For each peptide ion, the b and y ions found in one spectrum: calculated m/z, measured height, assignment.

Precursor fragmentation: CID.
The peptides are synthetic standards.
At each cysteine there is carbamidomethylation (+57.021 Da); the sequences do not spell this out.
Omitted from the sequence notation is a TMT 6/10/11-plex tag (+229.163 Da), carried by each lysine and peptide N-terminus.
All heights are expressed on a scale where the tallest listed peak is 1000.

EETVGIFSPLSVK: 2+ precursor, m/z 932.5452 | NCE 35
1505.878 | 110 = y12; 1488.815 | 90 = b12; 1389.746 | 90 = b11; 1376.835 | 220 = y11; 1302.714 | 140 = b10
1275.787 | 200 = y10; 1189.630 | 20 = b9; 1176.719 | 790 = y9; 1119.698 | 170 = y8; 1092.578 | 470 = b8
1006.613 | 1000 = y7; 1005.545 | 490 = b7; 859.545 | 740 = y6; 858.477 | 740 = b6; 772.513 | 750 = y5
745.393 | 550 = b5; 688.371 | 440 = b4; 675.460 | 40 = y4; 589.303 | 390 = b3; 588.863 | 30 = y9++
562.376 | 300 = y3; 488.255 | 270 = b2; 475.344 | 130 = y2; 376.276 | 370 = y1; 359.213 | 130 = b1

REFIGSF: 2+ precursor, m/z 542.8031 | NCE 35
919.520 | 90 = b6; 832.488 | 170 = b5; 775.466 | 150 = b4; 662.382 | 90 = b3; 570.292 | 60 = y5
515.314 | 210 = b2; 460.264 | 1000 = b6++; 423.224 | 40 = y4; 416.748 | 380 = b5++; 388.237 | 240 = b4++
386.271 | 170 = b1; 310.140 | 70 = y3; 253.118 | 200 = y2; 166.086 | 160 = y1

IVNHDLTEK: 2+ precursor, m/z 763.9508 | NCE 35
1184.647 | 380 = y8; 1151.626 | 190 = b8; 1085.579 | 390 = y7; 1022.583 | 60 = b7; 971.536 | 340 = y6
921.536 | 150 = b6; 834.477 | 410 = y5; 808.451 | 810 = b5; 719.450 | 1000 = y4; 693.424 | 210 = b4
606.366 | 270 = y3; 592.827 | 30 = y8++; 556.366 | 300 = b3; 543.293 | 20 = y7++; 511.795 | 20 = b7++
505.318 | 160 = y2; 486.272 | 30 = y6++; 442.323 | 280 = b2; 404.729 | 10 = b5++; 376.276 | 330 = y1
343.254 | 370 = b1

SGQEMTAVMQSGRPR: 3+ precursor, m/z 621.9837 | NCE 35
1164.559 | 91 = b9; 1033.519 | 273 = b8; 1001.531 | 45 = y9; 934.450 | 500 = b7; 930.494 | 68 = y8
863.413 | 159 = b6; 845.416 | 1000 = b14++; 831.425 | 318 = y7; 796.890 | 455 = b13++; 774.375 | 318 = y14++
762.365 | 250 = b5; 745.864 | 91 = y13++; 700.385 | 205 = y6; 681.834 | 91 = y12++; 631.325 | 614 = b4
572.326 | 273 = y5; 551.793 | 68 = y10++; 502.282 | 295 = b3; 501.269 | 114 = y9++; 485.294 | 114 = y4
465.751 | 91 = y8++; 428.273 | 23 = y3; 416.216 | 205 = y7++; 374.224 | 68 = b2; 350.696 | 45 = y6++
317.202 | 68 = b1; 286.667 | 45 = y5++; 272.172 | 227 = y2; 243.151 | 45 = y4++; 214.640 | 68 = y3++

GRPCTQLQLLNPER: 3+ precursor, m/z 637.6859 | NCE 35
1510.836 | 10 = b11; 1468.758 | 20 = y12; 1396.793 | 20 = b10; 1283.709 | 20 = b9; 1211.674 | 10 = y10
1170.625 | 30 = b8; 1110.627 | 30 = y9; 1042.567 | 50 = b7; 982.568 | 100 = y8; 929.482 | 40 = b6
869.484 | 750 = y7; 812.933 | 30 = y13++; 804.448 | 40 = b12++; 801.424 | 40 = b5; 755.922 | 1000 = b11++
741.425 | 290 = y6; 734.882 | 30 = y12++; 700.376 | 80 = b4; 698.900 | 430 = b10++; 642.358 | 340 = b9++
628.341 | 260 = y5; 606.341 | 40 = y10++; 585.816 | 590 = b8++; 555.817 | 10 = y9++; 540.346 | 50 = b3
521.787 | 100 = b7++; 515.257 | 150 = y4; 491.788 | 20 = y8++; 465.245 | 190 = b6++; 443.293 | 80 = b2
435.246 | 20 = y7++; 401.214 | 190 = y3; 371.216 | 10 = y6++; 350.692 | 10 = b4++; 304.162 | 20 = y2
287.192 | 20 = b1; 270.676 | 10 = b3++; 258.132 | 10 = y4++

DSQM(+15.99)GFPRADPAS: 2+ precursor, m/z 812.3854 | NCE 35
1350.631 | 22 = b10; 1279.574 | 43 = y12; 917.448 | 22 = y9; 911.413 | 54 = b6; 759.864 | 54 = b12++
713.358 | 33 = y7; 707.323 | 22 = b4; 675.819 | 1000 = b10++; 640.290 | 22 = y12++; 616.305 | 11 = y6
582.787 | 22 = b8++; 560.288 | 11 = b3; 432.229 | 11 = b2; 345.197 | 65 = b1

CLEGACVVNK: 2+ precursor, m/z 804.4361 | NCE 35
1232.596 | 250 = b9; 1218.671 | 350 = y9; 1118.554 | 400 = b8; 1105.587 | 490 = y8; 1019.485 | 360 = b7
976.545 | 1000 = y7; 920.417 | 390 = b6; 919.523 | 230 = y6; 848.486 | 350 = y5; 760.386 | 440 = b5
689.349 | 290 = b4; 688.456 | 230 = y4; 632.328 | 780 = b3; 589.387 | 370 = y3; 503.285 | 230 = b2
490.319 | 440 = y2; 390.201 | 370 = b1; 376.276 | 250 = y1

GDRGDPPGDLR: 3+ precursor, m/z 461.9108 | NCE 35
730.368 | 50 = b5; 654.357 | 300 = y6; 605.307 | 20 = b10++; 549.270 | 210 = y10++; 548.765 | 360 = b9++
403.230 | 50 = y3; 365.688 | 1000 = b5++; 288.203 | 270 = y2; 175.119 | 10 = y1

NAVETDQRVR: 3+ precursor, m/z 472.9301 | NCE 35
859.436 | 380 = b6; 744.409 | 10 = b5; 643.361 | 190 = b4; 621.836 | 120 = b9++; 572.301 | 150 = b8++
558.347 | 30 = y4; 537.289 | 30 = y9++; 514.319 | 90 = b3; 452.236 | 60 = y7++; 430.288 | 10 = y3
415.250 | 90 = b2; 387.714 | 210 = y6++; 344.213 | 20 = b1; 337.191 | 20 = y5++; 279.677 | 1000 = y4++
274.187 | 50 = y2; 175.119 | 70 = y1

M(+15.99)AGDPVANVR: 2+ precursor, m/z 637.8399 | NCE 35
1100.561 | 10 = b9; 1001.492 | 10 = b8; 898.474 | 40 = y9; 887.449 | 10 = b7; 827.437 | 20 = y8
816.412 | 20 = b6; 655.389 | 1000 = y6; 620.291 | 520 = b4; 459.267 | 10 = y4; 377.206 | 20 = b1

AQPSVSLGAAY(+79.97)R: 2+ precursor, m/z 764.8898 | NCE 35
1354.661 | 110 = b11; 1111.631 | 100 = b10; 1100.514 | 1000 = y10; 1040.594 | 170 = b9; 1003.461 | 140 = y9
969.557 | 110 = b8; 916.429 | 90 = y8; 912.535 | 160 = b7; 817.360 | 310 = y7; 799.451 | 210 = b6
730.328 | 140 = y6; 712.419 | 250 = b5; 617.244 | 240 = y5; 614.790 | 30 = y11++; 613.351 | 110 = b4
560.223 | 70 = y4; 526.319 | 20 = b3; 489.186 | 70 = y3; 429.266 | 710 = b2; 418.149 | 40 = y2
301.207 | 300 = b1

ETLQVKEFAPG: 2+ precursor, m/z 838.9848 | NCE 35
976.567 | 10 = y7; 877.498 | 20 = y6; 801.469 | 40 = b10++; 800.472 | 30 = b5; 752.942 | 1000 = b9++
701.403 | 30 = b4; 643.890 | 160 = b7++; 579.368 | 50 = b6++; 573.345 | 10 = b3; 460.260 | 10 = b2
359.213 | 20 = b1